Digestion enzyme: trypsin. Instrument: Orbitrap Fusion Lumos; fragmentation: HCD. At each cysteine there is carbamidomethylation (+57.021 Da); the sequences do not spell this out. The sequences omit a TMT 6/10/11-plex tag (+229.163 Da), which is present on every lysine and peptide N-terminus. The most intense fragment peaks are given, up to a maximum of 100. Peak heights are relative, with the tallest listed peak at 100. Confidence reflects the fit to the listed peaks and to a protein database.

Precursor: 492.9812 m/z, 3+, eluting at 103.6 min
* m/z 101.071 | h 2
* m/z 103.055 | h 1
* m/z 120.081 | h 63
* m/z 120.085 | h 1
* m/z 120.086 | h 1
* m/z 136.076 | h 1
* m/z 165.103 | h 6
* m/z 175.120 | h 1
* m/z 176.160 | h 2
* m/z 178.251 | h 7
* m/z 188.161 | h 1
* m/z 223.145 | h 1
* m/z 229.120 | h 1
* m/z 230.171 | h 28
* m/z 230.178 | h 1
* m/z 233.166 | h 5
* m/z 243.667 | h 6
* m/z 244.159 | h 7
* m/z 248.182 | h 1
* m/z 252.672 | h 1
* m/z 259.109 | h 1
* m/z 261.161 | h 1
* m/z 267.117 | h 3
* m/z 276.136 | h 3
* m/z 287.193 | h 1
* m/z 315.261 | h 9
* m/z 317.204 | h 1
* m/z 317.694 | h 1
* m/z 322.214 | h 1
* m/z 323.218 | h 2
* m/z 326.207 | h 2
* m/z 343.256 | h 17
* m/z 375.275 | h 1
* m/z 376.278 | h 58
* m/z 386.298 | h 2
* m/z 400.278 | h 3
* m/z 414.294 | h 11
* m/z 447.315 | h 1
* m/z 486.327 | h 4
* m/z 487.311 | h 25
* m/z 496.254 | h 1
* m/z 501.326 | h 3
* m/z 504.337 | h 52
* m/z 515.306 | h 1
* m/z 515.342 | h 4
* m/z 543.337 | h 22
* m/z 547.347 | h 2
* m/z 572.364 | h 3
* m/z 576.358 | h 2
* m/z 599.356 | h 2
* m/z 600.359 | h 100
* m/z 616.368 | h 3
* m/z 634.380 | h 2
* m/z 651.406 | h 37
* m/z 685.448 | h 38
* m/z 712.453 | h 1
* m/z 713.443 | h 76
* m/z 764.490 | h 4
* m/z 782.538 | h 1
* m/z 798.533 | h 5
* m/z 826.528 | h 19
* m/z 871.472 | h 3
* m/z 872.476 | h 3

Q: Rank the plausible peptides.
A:
* IAEGLLFQK (prob. 99%)

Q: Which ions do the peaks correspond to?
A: y1 at 376.278, y2 at 504.337, y2++ at 252.672, y3 at 651.406, y3++ at 326.207, y4 at 764.490, b1 at 343.256, b2 at 414.294, b3 at 543.337, b4 at 600.359, b5 at 713.443, b6 at 826.528, y2-H2O at 486.327, y2-NH3++ at 244.159, y3-NH3 at 634.380, y3-NH3++ at 317.694, a1 at 315.261, a2 at 386.298, a3 at 515.342, a4 at 572.364, a5 at 685.448, a6 at 798.533, internal LF-CO at 233.166, internal LF at 261.161, internal FQ at 276.136, immonium Q at 101.071, immonium F at 120.081, cleaved tag at 230.171

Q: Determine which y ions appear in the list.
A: y1, y2, y3 and y4.

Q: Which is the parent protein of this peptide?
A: Uncharacterized protein (Dhaf_0672, B8FVV1), residues 111 to 119.